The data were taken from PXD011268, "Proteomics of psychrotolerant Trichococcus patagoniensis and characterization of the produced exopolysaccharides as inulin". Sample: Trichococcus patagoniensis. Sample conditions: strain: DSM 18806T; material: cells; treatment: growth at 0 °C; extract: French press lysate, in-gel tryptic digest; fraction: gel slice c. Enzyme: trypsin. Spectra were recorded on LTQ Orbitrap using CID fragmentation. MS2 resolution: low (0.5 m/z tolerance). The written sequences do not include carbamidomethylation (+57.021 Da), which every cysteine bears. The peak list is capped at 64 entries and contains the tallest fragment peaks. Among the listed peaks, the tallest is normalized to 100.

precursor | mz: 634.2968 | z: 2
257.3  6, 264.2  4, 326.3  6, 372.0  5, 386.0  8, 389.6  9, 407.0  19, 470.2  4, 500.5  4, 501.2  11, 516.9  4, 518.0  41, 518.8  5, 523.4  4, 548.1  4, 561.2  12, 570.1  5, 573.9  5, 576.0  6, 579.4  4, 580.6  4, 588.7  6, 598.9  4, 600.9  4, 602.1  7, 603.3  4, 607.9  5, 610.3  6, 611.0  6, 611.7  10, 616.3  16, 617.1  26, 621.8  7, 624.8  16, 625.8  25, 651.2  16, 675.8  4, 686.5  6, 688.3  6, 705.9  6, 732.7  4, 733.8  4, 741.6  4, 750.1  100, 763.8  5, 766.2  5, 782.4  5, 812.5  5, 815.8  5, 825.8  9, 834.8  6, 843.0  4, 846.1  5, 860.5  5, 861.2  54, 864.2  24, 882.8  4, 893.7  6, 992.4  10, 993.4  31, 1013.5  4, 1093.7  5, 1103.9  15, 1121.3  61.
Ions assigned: 386.0 y3-H2O | 407.0 b3 | 518.0 y4 | 518.8 y4 iso1 | 561.2 b9 2+ | 617.1 y5 | 651.2 b5 | 750.1 b6 | 861.2 y7 | 864.2 b7 | 992.4 y8 | 993.4 b8 | 1121.3 b9
Possible sequences: {"KM(ox)MPFVNEQQ": "65%", "KMM(ox)PFVNEQQ": "35%"}
The fragments leave the site open.
Protein match: Ketol-acid reductoisomerase (NADP(+)) (ilvC, A0A2T5IKW6); Protein positions: 322-331; Neutral mass: 1266.579 Da